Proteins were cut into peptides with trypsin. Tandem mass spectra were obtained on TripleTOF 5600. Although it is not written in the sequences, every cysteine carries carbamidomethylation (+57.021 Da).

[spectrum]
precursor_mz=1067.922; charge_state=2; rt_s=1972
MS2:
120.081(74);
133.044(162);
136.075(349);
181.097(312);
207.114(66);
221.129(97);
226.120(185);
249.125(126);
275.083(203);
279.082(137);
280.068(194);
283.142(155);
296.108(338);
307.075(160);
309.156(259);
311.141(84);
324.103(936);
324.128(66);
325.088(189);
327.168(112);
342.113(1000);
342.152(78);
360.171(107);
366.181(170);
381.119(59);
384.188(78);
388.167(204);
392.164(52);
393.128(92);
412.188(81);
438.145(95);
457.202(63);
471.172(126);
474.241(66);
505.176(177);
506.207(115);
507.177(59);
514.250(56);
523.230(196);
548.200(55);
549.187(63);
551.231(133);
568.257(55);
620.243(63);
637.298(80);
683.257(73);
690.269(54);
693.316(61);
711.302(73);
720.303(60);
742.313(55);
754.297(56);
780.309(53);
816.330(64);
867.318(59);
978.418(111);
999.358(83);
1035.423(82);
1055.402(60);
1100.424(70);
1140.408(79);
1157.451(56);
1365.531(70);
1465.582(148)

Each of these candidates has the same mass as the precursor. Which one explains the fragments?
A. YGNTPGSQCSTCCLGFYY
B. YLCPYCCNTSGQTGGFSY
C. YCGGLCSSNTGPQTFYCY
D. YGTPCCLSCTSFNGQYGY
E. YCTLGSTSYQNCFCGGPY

C (YCGGLCSSNTGPQTFYCY). A count of matched b and y ions gives 0 for A, 0 for B, 11 for C, 0 for D and 1 for E.

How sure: very high
Fragment annotation:
y(2) 342.113
y(3) 505.176
y(7) 978.418
y(8) 1035.423
b(2) 324.103
b(3) 381.119
b(4) 438.145
b(5) 551.231
b(9) 999.358
b(10) 1100.424
b(11) 1157.451
b(8)-H2O 867.318
b(11)-NH3 1140.408
b(13)-NH3 1365.531
b(14)-H2O 1465.582
a(2) 296.108
int. TF-CO 221.129
int. PQ 226.120
int. TF 249.125
int. CGG 275.083
int. GPQ 283.142
int. PQT-H2O 309.156
int. FY 311.141
int. PQT 327.168
int. TGPQ 384.188
int. CGGL 388.167
int. TFY 412.188
int. FYC 471.172
int. PQTFY 637.298
immonium F 120.081
immonium C(cam) 133.044
immonium Y 136.075